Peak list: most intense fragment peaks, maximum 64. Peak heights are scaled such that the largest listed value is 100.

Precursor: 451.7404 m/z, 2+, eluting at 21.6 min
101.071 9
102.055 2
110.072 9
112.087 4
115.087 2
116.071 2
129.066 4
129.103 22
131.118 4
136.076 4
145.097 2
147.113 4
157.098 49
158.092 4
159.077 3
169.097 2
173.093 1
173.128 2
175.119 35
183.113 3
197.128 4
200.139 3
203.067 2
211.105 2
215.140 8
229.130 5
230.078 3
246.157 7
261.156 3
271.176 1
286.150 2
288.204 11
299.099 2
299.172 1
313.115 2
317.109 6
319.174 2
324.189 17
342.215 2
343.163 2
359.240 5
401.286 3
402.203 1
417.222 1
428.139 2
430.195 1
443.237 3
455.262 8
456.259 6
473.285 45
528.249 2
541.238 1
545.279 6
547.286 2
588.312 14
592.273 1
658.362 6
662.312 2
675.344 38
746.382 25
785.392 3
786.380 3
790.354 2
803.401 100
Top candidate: VGASDNLAR, 99%
Elemental formula: C36H63N13O14; Bonds covered: 8 of 8
Explained peaks:
101.071: internal GA-CO
112.087: imm. R-NH3
129.066: internal GA
129.103: a2
157.098: b2
158.092: y1-NH3
159.077: internal AS
175.119: y1
200.139: a3
203.067: internal SD
229.130: y2-NH3
230.078: internal DN
246.157: y2
286.150: y5-NH3++
299.099: internal SDN-H2O
299.172: internal NLA
317.109: internal SDN
342.215: y3-NH3
343.163: internal DNL
359.240: y3
402.203: y8++
430.195: b5
456.259: y4-NH3
473.285: y4
588.312: y5
675.344: y6
746.382: y7
785.392: y8-H2O
786.380: y8-NH3
803.401: y8

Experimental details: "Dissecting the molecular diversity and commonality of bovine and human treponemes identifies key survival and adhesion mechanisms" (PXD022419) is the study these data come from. Sample details: organism: Treponema sp. T19; material: cell pellet. Digestion: trypsin. Mass spectrometer: Q Exactive.